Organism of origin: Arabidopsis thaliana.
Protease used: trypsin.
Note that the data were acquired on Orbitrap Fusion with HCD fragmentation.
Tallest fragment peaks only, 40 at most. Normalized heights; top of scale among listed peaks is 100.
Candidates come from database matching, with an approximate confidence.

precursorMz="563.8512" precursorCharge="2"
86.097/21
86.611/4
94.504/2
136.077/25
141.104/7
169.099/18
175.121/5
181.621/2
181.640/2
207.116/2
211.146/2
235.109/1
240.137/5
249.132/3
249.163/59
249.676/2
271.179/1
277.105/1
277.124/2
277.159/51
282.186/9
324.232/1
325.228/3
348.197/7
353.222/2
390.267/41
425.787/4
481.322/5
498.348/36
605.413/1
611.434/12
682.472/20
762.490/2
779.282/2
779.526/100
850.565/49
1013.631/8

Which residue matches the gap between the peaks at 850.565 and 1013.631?
Subtraction gives 163.066, which matches the residue mass of tyrosine (Y) (163.063).

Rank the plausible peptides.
{"IYAPALPLIR": "99%"}

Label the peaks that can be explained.
imm(L/I) = 86.097 | imm(Y) = 136.077 | int. AP-CO = 141.104 | int. AP = 169.099 | y1 = 175.121 | int. YA-CO = 207.116 | int. LP = 211.146 | int. YA = 235.109 | int. APA = 240.137 | a2 = 249.163 | y2-NH3 = 271.179 | b2 = 277.159 | int. PAL = 282.186 | int. LPL = 324.232 | b3 = 348.197 | int. APAL = 353.222 | y7 2+ = 390.267 | y8 2+ = 425.787 | y4-NH3 = 481.322 | y4 = 498.348 | int. PALPLI = 605.413 | y5 = 611.434 | y6 = 682.472 | y7 = 779.526 | y8 = 850.565 | y9 = 1013.631